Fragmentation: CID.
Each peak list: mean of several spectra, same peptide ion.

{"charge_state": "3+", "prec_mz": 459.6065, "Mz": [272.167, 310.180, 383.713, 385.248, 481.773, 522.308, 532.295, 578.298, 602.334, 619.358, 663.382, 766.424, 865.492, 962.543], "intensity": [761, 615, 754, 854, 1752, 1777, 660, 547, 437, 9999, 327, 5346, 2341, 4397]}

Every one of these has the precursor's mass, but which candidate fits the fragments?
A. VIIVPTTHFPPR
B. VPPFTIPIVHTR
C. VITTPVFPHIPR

C, peptide VITTPVFPHIPR. Matching b and y ions: 1 for A, 1 for B and 11 for C.

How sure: high, 99%
Assignments:
* 272.167 = y2
* 310.180 = y5^2
* 383.713 = y6^2
* 385.248 = y3
* 481.773 = y8^2
* 522.308 = y4
* 532.295 = y9^2
* 578.298 = internal-PVFPH
* 602.334 = y5-NH3
* 619.358 = y5
* 766.424 = y6
* 865.492 = y7
* 962.543 = y8